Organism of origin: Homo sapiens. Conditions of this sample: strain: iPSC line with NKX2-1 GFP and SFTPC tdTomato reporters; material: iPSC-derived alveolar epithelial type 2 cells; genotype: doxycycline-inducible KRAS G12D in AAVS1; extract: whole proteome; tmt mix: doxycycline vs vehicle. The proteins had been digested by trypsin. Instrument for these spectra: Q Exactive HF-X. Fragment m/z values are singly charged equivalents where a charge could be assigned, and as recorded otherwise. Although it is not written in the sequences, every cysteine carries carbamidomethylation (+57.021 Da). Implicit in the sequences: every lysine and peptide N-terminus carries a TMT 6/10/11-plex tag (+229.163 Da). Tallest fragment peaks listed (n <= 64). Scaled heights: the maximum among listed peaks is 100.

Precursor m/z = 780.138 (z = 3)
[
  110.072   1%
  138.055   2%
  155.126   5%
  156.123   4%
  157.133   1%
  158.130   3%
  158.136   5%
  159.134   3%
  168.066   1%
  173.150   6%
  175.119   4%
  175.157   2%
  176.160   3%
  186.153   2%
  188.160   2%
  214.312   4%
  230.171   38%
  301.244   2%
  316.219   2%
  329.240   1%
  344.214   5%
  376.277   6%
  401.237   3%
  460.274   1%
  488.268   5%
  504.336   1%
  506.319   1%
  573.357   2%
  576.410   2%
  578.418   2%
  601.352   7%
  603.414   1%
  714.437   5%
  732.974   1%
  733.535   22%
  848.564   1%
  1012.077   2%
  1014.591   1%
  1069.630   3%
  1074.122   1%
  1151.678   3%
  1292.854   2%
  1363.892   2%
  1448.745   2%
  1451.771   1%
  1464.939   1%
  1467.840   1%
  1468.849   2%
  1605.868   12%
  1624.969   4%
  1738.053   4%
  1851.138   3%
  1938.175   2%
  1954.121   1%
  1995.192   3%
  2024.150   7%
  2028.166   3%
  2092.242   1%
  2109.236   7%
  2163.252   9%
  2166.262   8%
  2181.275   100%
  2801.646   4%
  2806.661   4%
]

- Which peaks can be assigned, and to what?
  230.17 = tag ion; 316.22 = a1; 344.21 = b1; 376.28 = y1; 401.24 = b2; 460.27 = a3; 488.27 = b3; 573.36 = a4; 601.35 = b4; 603.41 = y4^2; 714.44 = b5; 732.97 = y7^2; 733.54 = y2; 848.56 = y3; 1292.85 = y5; 1363.89 = y6; 1464.94 = y7; 1605.87 = b11; 1624.97 = y8; 1738.05 = y9; 1851.14 = y10; 1938.18 = y11; 1995.19 = y12

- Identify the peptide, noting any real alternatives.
  1) NGSLICTASKDKK - high

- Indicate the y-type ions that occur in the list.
  y1, y2, y3, y4, y5, y6, y7, y8, y9, y10, y11 and y12.

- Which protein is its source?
  Coronin-1C (CORO1C, Q9ULV4), residues 185 to 197.